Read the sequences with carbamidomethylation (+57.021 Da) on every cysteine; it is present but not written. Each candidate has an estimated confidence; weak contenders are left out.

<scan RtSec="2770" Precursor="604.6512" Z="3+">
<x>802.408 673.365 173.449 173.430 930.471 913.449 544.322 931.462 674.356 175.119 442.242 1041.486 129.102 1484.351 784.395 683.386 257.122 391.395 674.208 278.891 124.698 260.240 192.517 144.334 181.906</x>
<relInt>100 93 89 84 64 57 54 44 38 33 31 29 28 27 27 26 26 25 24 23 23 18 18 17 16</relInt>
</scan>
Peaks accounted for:
m/z 175.119: y1
m/z 544.322: y4
m/z 673.365: y5
m/z 802.408: y6
m/z 930.471: y7
m/z 442.242: b5
m/z 683.386: b7
m/z 784.395: y6-18
m/z 913.449: y7-17
Leading candidate: GKGQALQAQQEEQQLR
Confidence in the match: 0.90
PTMs: none | Monoisotopic mass: 1810.9286 Da | Explained intensity: 48% | Backbone bonds with an ion: 7 of 15 | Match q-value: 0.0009 | Source protein: Pericentrin (Pcnt, P48725) | Protein positions: 2301-2316 | Species: Mus musculus | Neutral mass: 1810.932 Da | Residues whose order the peaks leave open: G1-A5, L6-Q7, A8-Q9, Q13-L15

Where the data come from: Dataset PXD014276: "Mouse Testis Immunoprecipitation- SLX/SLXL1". Organism: Mus musculus. Testis lysate IP with SLX/SLXL1 antibody on protein A Dynabeads, on-bead trypsin digestion, C18 desalting, nano LC (C18 50 cm, 180 min gradient), Orbitrap Fusion, data-dependent CID. Experimental condition: material: testis lysate; treatment: SLX/SLXL1 antibody immunoprecipitation. The digest was prepared with trypsin. Precursor fragmentation: HCD.